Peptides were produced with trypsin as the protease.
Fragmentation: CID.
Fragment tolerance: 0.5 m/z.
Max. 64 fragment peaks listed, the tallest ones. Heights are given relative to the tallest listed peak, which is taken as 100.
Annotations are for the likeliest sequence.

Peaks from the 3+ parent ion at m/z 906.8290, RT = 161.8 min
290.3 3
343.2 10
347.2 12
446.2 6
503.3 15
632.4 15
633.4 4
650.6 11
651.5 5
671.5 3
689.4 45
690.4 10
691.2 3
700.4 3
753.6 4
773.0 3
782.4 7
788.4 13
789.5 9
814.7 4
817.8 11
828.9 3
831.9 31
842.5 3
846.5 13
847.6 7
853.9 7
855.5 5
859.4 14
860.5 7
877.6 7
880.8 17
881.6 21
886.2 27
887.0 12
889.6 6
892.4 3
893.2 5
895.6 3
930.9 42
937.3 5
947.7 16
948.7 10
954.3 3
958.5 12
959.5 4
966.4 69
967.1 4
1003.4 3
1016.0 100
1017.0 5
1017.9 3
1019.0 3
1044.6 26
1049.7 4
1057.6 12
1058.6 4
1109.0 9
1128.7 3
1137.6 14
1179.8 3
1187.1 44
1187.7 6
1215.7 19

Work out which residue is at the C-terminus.
Arginine, i.e. R.

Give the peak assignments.
y2 (290.3), b1 (343.2), y3 (347.2), y4 (446.2), y5 (503.3), y6 (632.4), y6 M+1 (633.4), b4 (650.6), b4 M+1 (651.5), y7 (689.4), y7 M+1 (690.4), b13^2 (753.6), b14-18^2 (773.0), y8 (788.4), b15^2 (831.9), y9-17 (842.5), b6 (846.5), b6 M+1 (847.6), y9 (859.4), y9 M+1 (860.5), b16^2 (880.8), b17^2 (930.9), b7 (947.7), b7 M+1 (948.7), y10 (958.5), y10 M+1 (959.5), b18^2 (966.4), b19^2 (1016.0), y11 (1057.6), y11 M+1 (1058.6), b21^2 (1109.0), b22^2 (1137.6), b23^2 (1187.1)

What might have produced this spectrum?
  (tmt)-LPPLPVTPGM(ox)EGAGVVVAVGEGVGDR: 99%

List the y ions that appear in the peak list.
y2, y3, y4, y5, y6, y7, y8, y9, y10 and y11.

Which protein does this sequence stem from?
Synaptic vesicle membrane protein VAT-1 homolog (Vat1, Q62465), residues 116 to 141.